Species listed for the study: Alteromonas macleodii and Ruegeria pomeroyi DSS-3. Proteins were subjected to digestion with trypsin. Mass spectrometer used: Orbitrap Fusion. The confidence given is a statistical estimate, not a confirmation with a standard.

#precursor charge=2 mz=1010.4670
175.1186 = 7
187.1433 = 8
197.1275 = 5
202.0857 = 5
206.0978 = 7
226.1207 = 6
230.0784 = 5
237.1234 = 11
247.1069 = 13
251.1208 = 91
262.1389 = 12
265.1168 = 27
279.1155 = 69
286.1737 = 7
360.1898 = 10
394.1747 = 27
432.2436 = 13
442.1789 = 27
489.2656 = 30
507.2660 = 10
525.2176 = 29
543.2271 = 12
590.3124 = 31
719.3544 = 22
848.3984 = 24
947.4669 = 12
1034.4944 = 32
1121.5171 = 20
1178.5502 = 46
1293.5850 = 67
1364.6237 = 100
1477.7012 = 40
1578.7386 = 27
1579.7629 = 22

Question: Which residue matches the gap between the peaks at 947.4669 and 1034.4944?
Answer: It works out to 87.0275, which fits serine (S) (residue mass 87.0320).

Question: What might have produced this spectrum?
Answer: MFYTLADGSSVEETGGLDK
Reliability: very high
Runners-up: n/a

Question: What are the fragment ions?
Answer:
1364.6237: y(14)
251.1208: a(2)
279.1155: b(2)
1293.5850: y(13)
1178.5502: y(12)
1477.7012: y(15)
1034.4944: y(10)
590.3124: y(6)
489.2656: y(5)
525.2176: b(4)-H2O
442.1789: b(3)
265.1168: int YT
1578.7386: y(16)
848.3984: y(8)
719.3544: y(7)
247.1069: int YT-H2O
432.2436: y(4)
947.4669: y(9)
262.1389: y(2)
543.2271: b(4)
237.1234: int YT-CO
286.1737: int TLA

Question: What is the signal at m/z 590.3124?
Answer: Peak m/z 590.3124 -> y(6): the last 6 residues (TGGLDK), charge 1+.

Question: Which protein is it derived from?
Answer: 3'(2'),5'-bisphosphate nucleotidase CysQ (cysQ, Q5LWI1, Ruegeria pomeroyi), residues 125 to 143.

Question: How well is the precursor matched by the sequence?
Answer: Calculated m/z 1010.4644 implies an error of +2.6 ppm.